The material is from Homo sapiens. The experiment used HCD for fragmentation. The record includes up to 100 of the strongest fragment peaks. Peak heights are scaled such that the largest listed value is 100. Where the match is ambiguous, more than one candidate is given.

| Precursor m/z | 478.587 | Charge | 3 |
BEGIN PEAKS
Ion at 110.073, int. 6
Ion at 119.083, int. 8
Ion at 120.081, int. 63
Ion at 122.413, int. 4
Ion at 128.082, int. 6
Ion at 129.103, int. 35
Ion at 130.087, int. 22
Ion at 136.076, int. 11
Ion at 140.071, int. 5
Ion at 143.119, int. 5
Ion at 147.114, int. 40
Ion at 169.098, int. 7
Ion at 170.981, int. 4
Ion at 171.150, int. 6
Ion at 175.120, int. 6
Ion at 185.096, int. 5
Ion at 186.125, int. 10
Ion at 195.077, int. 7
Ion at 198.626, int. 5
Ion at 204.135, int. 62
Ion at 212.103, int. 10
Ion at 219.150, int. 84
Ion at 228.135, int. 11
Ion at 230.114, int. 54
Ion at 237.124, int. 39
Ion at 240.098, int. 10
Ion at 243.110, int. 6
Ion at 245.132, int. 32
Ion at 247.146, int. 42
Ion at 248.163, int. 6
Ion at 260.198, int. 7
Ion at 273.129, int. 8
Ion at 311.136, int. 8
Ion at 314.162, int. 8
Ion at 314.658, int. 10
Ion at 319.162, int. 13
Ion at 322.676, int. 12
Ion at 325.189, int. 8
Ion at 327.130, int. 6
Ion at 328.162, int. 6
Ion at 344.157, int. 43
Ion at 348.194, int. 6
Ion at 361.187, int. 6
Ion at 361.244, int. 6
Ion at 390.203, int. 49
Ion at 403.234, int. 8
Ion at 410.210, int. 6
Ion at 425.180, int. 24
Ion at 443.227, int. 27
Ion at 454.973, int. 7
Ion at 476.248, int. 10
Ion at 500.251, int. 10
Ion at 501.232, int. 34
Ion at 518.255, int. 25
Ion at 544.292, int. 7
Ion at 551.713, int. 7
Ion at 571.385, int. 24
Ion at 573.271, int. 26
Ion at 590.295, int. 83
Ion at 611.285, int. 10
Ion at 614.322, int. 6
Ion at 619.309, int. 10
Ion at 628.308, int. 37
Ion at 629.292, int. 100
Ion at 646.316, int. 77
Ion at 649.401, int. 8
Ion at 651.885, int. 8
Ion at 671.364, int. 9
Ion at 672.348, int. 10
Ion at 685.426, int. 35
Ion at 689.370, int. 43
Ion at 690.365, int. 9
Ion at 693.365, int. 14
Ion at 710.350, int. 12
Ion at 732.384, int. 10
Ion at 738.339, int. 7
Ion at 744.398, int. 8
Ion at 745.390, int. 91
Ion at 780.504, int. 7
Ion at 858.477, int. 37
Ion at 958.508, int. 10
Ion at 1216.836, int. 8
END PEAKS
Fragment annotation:
- immonium F, 120.08
- y(1)-H2O, 129.10
- y(1)-NH3, 130.09
- y(1), 147.11
- y(2)-H2O, 186.13
- y(2), 204.14
- internal TQ-H2O, 212.10
- a(2), 219.15
- internal VQ, 228.14
- internal TQ, 230.11
- internal QN, 243.11
- b(2), 247.15
- y(3), 319.16
- internal QQA, 328.16
- internal TQN, 344.16
- b(3), 348.19
- y(4), 390.20
- internal VTQN, 443.23
- b(4), 476.25
- y(5)-NH3, 501.23
- y(5), 518.26
- b(5)-NH3, 573.27
- b(5), 590.30
- y(6)-NH3, 629.29
- y(6), 646.32
- b(6)-H2O, 671.36
- b(6)-NH3, 672.35
- b(6), 689.37
- y(7), 745.39
- y(9), 958.51
Leading candidate: FVTQNVVQQAN(deam)GK
Confidence in the match: 99%
Mods: deamidation on N11
Chemical formula: C62H100N18O21
Matched intensity: 66%
Backbone bonds with an ion: 11 of 12
Source protein: Cell division cycle protein 20 homolog B (CDC20B, Q86Y33)
Residues: 169-181
Neutral mass: 1432.739 Da